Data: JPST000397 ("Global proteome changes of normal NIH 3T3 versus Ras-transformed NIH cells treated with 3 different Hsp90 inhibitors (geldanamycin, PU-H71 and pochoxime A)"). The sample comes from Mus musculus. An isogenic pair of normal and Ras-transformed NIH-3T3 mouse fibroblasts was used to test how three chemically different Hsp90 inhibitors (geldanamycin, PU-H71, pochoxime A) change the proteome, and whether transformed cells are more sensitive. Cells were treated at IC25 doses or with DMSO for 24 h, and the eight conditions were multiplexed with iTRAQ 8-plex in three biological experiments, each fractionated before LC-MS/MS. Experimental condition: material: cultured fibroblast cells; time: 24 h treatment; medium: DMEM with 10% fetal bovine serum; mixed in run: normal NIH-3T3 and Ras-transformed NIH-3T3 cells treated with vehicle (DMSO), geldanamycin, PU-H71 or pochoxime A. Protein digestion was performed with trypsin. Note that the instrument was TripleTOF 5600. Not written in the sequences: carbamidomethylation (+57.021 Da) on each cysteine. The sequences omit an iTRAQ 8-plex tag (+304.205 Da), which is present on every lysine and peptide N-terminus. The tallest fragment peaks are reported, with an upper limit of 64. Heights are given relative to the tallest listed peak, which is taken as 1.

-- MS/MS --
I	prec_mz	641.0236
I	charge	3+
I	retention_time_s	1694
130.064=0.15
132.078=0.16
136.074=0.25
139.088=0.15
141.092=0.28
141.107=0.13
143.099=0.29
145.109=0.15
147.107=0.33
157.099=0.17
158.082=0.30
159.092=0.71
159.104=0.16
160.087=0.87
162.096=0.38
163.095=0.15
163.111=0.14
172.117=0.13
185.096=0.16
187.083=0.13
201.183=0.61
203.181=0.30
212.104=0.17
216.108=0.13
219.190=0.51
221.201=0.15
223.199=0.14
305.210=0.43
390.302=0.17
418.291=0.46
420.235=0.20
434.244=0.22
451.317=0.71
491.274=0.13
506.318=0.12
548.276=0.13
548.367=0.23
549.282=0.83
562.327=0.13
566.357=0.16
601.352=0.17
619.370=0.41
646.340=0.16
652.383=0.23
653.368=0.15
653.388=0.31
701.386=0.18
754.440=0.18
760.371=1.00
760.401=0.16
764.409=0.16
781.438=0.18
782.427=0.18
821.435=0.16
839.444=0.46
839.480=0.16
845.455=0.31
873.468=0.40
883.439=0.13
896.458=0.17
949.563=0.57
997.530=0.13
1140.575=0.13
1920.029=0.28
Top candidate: EDPNLVPSISNK
Certainty: 90%
Modifications: only the fixed ones
Chemical formula: C70[13C]14H141N21[15N]2O27
Calculated monoisotopic mass: 1920.0778 Da
Error: -15.0 ppm
Explained intensity: 22%
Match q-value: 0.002
Precursor neutral mass: 1920.049 Da
Ion assignments: 760.371 = b4; 549.282 = b2; 451.317 = y1; 949.563 = y6; 873.468 = b5; 652.383 = y3; 646.340 = b3